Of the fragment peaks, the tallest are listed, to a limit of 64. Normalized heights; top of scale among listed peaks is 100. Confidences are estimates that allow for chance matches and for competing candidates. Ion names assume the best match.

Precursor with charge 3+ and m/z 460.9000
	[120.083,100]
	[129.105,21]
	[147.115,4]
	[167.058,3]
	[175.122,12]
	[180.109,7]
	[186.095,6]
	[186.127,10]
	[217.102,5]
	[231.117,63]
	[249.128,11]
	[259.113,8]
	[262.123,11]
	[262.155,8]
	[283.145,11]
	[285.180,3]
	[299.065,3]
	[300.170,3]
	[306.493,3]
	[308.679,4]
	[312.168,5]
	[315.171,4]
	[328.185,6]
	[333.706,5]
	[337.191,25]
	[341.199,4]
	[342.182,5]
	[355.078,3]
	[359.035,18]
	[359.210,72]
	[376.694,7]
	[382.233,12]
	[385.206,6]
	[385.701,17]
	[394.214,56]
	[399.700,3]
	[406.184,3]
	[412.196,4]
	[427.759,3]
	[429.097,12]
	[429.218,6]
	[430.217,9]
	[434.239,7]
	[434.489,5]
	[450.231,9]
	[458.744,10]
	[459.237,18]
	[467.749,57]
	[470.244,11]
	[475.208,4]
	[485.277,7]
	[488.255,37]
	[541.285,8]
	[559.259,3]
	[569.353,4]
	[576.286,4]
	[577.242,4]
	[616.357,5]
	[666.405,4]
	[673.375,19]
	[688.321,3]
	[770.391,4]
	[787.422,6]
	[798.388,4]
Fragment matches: {"175.122": "y1", "262.155": "y2", "359.210": "y3", "180.109": "y3 2+", "488.255": "y4", "616.357": "y5", "308.679": "y5 2+", "673.375": "y6", "337.191": "y6 2+", "787.422": "y7", "394.214": "y7 2+", "467.749": "y8 2+", "312.168": "y8 3+", "541.285": "y9 2+", "341.199": "y3-H2O", "342.182": "y3-NH3", "470.244": "y4-H2O", "300.170": "y5-NH3 2+", "328.185": "y6-H2O 2+", "770.391": "y7-NH3", "385.206": "y7-H2O 2+", "385.701": "y7-NH3 2+", "458.744": "y8-H2O 2+", "459.237": "y8-NH3 2+", "429.218": "b3-H2O", "576.286": "b4-H2O", "186.127": "int(GK)", "262.123": "int(FN)", "315.171": "int(GKE)", "120.083": "immonium F"}
Candidate: (ac)-KEFFNGKEPSR - 90%
Modifications: acetylation on the N-terminus
Formula: C62H93N17O19
Mass error: -3.8 ppm
Cleavages seen: 9 of 10
Order taken from the database: K1-E2

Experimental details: Sample source (organism): Homo sapiens. Acquired with HCD fragmentation.